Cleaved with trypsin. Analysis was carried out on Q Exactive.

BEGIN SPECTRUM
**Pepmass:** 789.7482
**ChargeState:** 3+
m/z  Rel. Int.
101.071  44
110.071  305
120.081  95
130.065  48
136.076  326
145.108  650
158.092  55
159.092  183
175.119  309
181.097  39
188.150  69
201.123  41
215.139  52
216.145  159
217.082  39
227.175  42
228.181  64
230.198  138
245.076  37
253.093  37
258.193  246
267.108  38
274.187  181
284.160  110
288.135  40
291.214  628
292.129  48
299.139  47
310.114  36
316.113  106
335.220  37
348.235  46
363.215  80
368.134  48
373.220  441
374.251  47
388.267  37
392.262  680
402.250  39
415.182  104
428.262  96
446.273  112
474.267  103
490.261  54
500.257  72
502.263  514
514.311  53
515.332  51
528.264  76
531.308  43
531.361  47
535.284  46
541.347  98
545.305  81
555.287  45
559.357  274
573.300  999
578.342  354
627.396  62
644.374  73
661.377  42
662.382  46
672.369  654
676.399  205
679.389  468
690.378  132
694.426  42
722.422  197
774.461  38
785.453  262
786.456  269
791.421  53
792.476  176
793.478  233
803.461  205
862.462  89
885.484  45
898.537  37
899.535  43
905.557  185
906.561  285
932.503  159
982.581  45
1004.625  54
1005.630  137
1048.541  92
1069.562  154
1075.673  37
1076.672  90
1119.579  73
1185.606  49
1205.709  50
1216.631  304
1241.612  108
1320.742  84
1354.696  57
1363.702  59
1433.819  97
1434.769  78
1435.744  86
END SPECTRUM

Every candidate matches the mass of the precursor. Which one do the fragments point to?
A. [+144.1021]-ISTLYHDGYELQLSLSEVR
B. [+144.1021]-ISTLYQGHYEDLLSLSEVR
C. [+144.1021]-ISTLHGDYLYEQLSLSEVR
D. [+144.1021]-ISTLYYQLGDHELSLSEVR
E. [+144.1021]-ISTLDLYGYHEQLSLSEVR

[+144.1021]-ISTLYYQLGDHELSLSEVR, option D. Counting the matched b and y ions gives 9 for A, 9 for B, 8 for C, 16 for D and 8 for E.

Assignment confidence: 99%
Annotated peaks: 175.119 is y1; 274.187 is y2; 490.261 is y4; 690.378 is y6; 803.461 is y7; 932.503 is y8; 1069.562 is y9; 535.284 is y9^2; 1241.612 is y11; 1354.696 is y12; 258.193 is b1; 446.273 is b3; 559.357 is b4; 722.422 is b5; 885.484 is b6; 1435.744 is b11; 158.092 is y1-NH3; 672.369 is y6-H2O; 785.453 is y7-H2O; 428.262 is b3-H2O; 541.347 is b4-H2O; 230.198 is a1; 531.361 is a4; 694.426 is a5; 310.114 is internal GDH; 101.071 is immonium Q; 110.071 is immonium H; 136.076 is immonium Y; 145.108 is intact tag